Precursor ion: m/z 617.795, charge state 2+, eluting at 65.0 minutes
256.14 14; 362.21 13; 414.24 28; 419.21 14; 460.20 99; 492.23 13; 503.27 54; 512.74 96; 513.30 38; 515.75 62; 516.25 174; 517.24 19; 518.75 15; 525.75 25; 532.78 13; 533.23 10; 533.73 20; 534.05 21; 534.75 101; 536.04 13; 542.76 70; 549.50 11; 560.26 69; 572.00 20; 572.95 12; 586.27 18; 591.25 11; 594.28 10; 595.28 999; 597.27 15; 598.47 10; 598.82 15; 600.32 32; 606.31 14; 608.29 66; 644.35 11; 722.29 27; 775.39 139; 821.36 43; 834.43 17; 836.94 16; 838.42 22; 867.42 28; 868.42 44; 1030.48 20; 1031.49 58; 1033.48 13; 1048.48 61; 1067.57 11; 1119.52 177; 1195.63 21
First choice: VSSGEMMVGGLAP
Confidence: secure
Mods: none; Molecular formula: C51H87N13O18S2; Monoisotopic mass: 1233.5733 Da; Matched intensity: 22%; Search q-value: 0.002; Organism: Homo sapiens; Order taken from the database: V1-E5, G9-L11
Fragment matches:
256.14 14 none; 362.21 13 none; 414.24 28 y(5); 419.21 14 none; 460.20 99 b(5); 492.23 13 none; 503.27 54 none; 512.74 96 none; 513.30 38 y(6); 515.75 62 none; 516.25 174 none; 517.24 19 none; 518.75 15 none; 525.75 25 none; 532.78 13 none; 533.23 10 none; 533.73 20 none; 534.05 21 none; 534.75 101 none; 536.04 13 none; 542.76 70 none; 549.50 11 none; 560.26 69 none; 572.00 20 none; 572.95 12 none; 586.27 18 none; 591.25 11 b(6); 594.28 10 none; 595.28 999 none; 597.27 15 none; 598.47 10 none; 598.82 15 none; 600.32 32 none; 606.31 14 none; 608.29 66 none; 644.35 11 y(7); 722.29 27 b(7); 775.39 139 y(8); 821.36 43 b(8); 834.43 17 none; 836.94 16 none; 838.42 22 none; 867.42 28 none; 868.42 44 none; 1030.48 20 none; 1031.49 58 none; 1033.48 13 none; 1048.48 61 b(11); 1067.57 11 none; 1119.52 177 b(12); 1195.63 21 none

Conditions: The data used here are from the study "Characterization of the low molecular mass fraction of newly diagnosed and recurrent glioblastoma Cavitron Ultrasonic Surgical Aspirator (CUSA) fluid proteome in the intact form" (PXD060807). The sample was obtained from Homo sapiens. No protease digestion was performed before the peptides were measured. Spectrometer: LTQ Orbitrap Elite.